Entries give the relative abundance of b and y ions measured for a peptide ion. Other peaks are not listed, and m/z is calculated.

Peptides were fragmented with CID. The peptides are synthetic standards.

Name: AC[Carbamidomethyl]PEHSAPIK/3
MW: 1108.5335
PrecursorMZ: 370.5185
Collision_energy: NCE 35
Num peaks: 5
214.647 90 y4++
232.075 150 b2
326.692 10 y6++
439.740 999 y8++
519.755 20 y9++

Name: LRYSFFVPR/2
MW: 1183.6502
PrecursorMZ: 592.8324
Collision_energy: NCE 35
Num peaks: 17
175.119 50 y1
270.192 160 b2
272.172 220 y2
333.192 10 y5++
371.240 110 y3
433.256 30 b3
457.250 20 b7++
518.309 170 y4
520.288 20 b4
536.290 80 y8++
665.377 150 y5
667.356 40 b5
752.409 350 y6
814.425 230 b6
913.493 789 b7
915.472 999 y7
1010.546 130 b8

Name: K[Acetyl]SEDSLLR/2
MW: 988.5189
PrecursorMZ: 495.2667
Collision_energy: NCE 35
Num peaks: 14
175.119 100 y1
258.145 370 b2
288.203 200 y2
387.187 150 b3
401.287 100 y3
410.214 10 y7++
488.319 300 y4
502.214 60 b4
589.246 40 b5
603.346 410 y5
702.330 50 b6
732.389 999 y6
815.415 40 b7
819.421 380 y7

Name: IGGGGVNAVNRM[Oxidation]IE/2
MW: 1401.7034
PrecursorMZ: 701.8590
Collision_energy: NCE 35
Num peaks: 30
261.145 60 y2
285.156 20 b4
342.177 20 b5
408.180 40 y3
424.718 20 y7++
441.246 130 b6
481.740 20 y8++
498.273 60 b11++
531.274 70 y9++
555.289 110 b7
564.281 260 y4
571.790 859 b12++
588.296 40 y11++
616.806 160 y12++
626.326 90 b8
628.332 999 b13++
645.317 150 y13++
678.324 649 y5
725.394 120 b9
777.392 390 y6
839.437 80 b10
848.429 320 y7
962.472 709 y8
995.538 130 b11
1061.541 60 y9
1118.562 50 y10
1142.573 100 b12
1175.584 10 y11
1232.605 20 y12
1289.627 20 y13

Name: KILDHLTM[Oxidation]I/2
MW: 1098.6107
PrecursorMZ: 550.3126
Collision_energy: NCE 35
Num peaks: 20
242.186 34 b2
279.137 103 y2
355.270 155 b3
360.724 17 b6++
373.181 34 y6++
380.185 172 y3
411.248 52 b7++
429.723 52 y7++
470.297 155 b4
484.765 999 b8++
486.265 190 y8++
493.269 810 y4
607.356 86 b5
630.328 121 y5
720.440 207 b6
745.355 121 y6
821.488 190 b7
858.439 172 y7
968.523 52 b8
971.523 103 y8

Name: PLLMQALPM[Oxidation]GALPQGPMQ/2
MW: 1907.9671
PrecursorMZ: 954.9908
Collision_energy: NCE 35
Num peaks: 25
324.228 20 b3
375.170 10 y3
432.191 70 y4
583.327 40 b5
654.364 80 b6
657.302 999 y6
767.448 509 b7
770.387 270 y7
841.424 90 y8
864.501 40 b8
898.445 100 y9
1011.537 60 b9
1045.480 20 y10
1068.558 30 b10
1139.595 230 b11
1142.533 709 y11
1252.679 959 b12
1255.617 60 y12
1326.654 30 y13
1349.732 10 b13
1454.713 10 y14
1477.791 50 b14
1534.812 20 b15
1585.754 10 y15
1762.905 10 b17

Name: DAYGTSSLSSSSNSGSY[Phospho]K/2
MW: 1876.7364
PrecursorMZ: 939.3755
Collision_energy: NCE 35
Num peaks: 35
350.135 30 b3
390.142 60 y2
407.156 30 b4
477.174 60 y3
498.687 10 y9++
508.204 80 b5
534.196 100 y4
595.236 50 b6
621.228 140 y5
642.261 10 y12++
682.268 50 b7
685.777 10 y13++
735.271 150 y6
736.301 40 y14++
764.812 200 y15++
795.352 170 b8
822.303 260 y7
846.343 420 y16++
882.384 210 b9
909.335 390 y8
969.416 40 b10
996.367 440 y9
1056.448 70 b11
1083.399 999 y10
1143.480 30 b12
1196.483 290 y11
1257.523 80 b13
1283.515 230 y12
1344.555 50 b14
1370.547 220 y13
1401.576 50 b15
1471.595 70 y14
1488.609 30 b16
1528.616 100 y15
1731.638 20 b17

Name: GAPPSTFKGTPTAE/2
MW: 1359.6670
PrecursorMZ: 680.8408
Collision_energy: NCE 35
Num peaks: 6
417.198 30 y4
607.314 20 b13++
616.812 999 y12++
658.320 10 b7
944.484 30 b10
1135.563 20 y11

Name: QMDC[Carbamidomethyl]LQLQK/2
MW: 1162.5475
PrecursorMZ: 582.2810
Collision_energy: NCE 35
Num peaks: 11
258.661 143 y4++
275.171 285 y2
375.133 285 b3
388.255 999 y3
452.731 428 y7++
516.314 999 y4
518.252 428 y8++
629.398 428 y5
789.429 285 y6
904.456 714 y7
1017.449 143 b8

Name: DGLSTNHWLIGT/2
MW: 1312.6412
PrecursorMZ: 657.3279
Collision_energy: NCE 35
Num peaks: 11
290.171 55 y3
512.746 111 b9++
569.288 555 b10++
588.262 83 b6
589.334 83 y5
597.799 999 b11++
911.401 28 b8
1024.485 611 b9
1028.516 55 y9
1137.569 472 b10
1194.590 28 b11

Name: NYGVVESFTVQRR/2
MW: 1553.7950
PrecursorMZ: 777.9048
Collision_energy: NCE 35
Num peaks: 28
278.114 170 b2
331.220 20 y2
335.135 589 b3
403.735 40 y6++
434.203 220 b4
447.251 619 y7++
459.279 60 y3
511.773 80 y8++
533.272 70 b5
558.347 160 y4
561.307 80 y9++
610.841 180 y10++
639.352 380 y11++
659.395 160 y5
662.314 130 b6
690.849 90 b12++
720.883 999 y12++
749.346 320 b7
806.463 80 y6
893.495 300 y7
896.415 40 b8
997.463 40 b9
1022.538 120 y8
1096.531 40 b10
1121.606 190 y9
1224.589 40 b11
1277.696 60 y11
1380.691 280 b12

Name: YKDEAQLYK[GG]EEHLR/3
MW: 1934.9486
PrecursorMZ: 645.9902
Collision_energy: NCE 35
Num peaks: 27
288.203 60 y2
292.166 100 b2
407.193 40 b3
425.262 90 y3
463.246 60 y6++
536.235 30 b4
544.778 80 y7++
554.305 110 y4
601.320 70 y8++
607.272 30 b5
627.312 70 b9++
665.349 50 y9++
683.347 170 y5
691.833 10 b10++
700.868 230 y10++
735.331 40 b6
756.354 40 b11++
765.389 140 y11++
822.902 999 y12++
824.884 50 b12++
848.415 60 b7
881.426 70 b13++
886.950 70 y13++
925.485 100 y6
1011.478 40 b8
1088.548 60 y7
1201.632 20 y8